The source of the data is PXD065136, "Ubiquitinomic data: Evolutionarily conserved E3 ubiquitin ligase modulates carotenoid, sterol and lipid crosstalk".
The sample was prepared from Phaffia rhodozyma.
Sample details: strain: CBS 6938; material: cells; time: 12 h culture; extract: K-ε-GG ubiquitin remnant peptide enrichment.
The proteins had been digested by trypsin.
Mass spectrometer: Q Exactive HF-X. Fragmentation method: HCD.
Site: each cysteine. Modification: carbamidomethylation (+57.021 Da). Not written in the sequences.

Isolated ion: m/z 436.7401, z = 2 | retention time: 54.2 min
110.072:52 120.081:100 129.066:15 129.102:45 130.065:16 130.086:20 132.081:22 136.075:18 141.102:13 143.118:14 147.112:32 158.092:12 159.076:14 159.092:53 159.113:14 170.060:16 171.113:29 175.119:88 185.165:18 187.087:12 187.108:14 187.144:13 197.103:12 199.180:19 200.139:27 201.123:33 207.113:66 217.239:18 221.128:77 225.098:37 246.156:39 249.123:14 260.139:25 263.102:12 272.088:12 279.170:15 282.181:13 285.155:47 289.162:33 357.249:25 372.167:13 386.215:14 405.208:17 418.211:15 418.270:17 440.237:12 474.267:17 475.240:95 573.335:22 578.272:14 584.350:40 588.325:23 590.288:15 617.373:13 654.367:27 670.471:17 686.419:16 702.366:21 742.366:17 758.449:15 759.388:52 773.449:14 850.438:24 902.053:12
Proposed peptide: LGNIWGGR
Posterior probability: 0.99
Modifications: none | Formula: C39H61N13O10 | Precursor error: -0.9 ppm | Explained intensity: 29% | Source protein: Cysteine proteinase 1, mitochondrial (A0A0F7SLI2) | Residues: 323-330 | Measured neutral mass: 871.466 Da | Order not fixed by the main ion series: none
Annotation: 475.240 y4 | 175.119 y1 | 159.092 immonium W | 759.388 y7 | 285.155 b3 | 289.162 y3 | 171.113 b2 | 588.325 y5 | 702.366 y6 | 742.366 y7-NH3 | 143.118 a2 | 158.092 y1-NH3